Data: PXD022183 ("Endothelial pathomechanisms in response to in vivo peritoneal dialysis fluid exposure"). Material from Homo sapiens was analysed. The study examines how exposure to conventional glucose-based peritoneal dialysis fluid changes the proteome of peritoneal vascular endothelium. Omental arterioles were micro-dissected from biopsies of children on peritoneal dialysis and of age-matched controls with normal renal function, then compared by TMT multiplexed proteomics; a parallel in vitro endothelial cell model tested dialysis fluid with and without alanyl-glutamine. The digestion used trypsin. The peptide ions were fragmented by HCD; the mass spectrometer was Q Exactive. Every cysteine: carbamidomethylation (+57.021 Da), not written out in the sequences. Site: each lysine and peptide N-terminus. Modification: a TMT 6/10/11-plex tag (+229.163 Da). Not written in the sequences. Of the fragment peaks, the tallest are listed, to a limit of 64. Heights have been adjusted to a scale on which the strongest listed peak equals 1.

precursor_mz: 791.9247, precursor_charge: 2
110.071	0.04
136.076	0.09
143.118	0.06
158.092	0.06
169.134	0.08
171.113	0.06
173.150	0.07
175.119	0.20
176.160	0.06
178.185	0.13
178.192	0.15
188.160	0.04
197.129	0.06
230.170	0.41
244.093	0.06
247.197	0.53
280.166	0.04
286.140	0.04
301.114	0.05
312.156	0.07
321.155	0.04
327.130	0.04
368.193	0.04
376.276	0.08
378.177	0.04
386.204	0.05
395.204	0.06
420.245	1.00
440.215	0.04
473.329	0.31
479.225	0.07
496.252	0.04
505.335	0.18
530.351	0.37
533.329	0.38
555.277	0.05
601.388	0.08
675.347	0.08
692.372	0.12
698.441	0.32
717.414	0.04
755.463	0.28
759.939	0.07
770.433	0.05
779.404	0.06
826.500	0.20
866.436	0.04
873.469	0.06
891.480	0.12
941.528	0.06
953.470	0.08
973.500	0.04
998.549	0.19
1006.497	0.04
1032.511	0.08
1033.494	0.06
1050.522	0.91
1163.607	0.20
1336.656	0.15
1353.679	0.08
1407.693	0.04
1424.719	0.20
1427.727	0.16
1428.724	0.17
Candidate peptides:
* W[+3.9949]LPSSSPVTGYR [90%]
Modifications: oxidation to kynurenine on W1 | Theoretical neutral mass: 1581.8354 Da | Cleavages seen: 9 of 11 | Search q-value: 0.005 | Protein match: Fibronectin (FN1, P02751) | Precursor neutral mass: 1581.835 Da | Order taken from the database: P7-V8, G10-Y11
Ions assigned: 136.076 is Imm-Y; 158.092 is y1-NH3; 169.134 is int PV-CO; 175.119 is y1; 197.129 is int PV; 230.170 is intact tag; 321.155 is y2-NH3; 378.177 is y3-NH3; 395.204 is y3; 420.245 is b1; 479.225 is y4-NH3; 496.252 is y4; 505.335 is a2; 533.329 is b2; 555.277 is int PSSSPV; 675.347 is y6-NH3; 692.372 is y6; 717.414 is b4; 779.404 is y7; 866.436 is y8; 873.469 is b6-H2O; 891.480 is b6; 953.470 is y9; 1032.511 is y10-H2O; 1033.494 is y10-NH3; 1050.522 is y10; 1163.607 is y11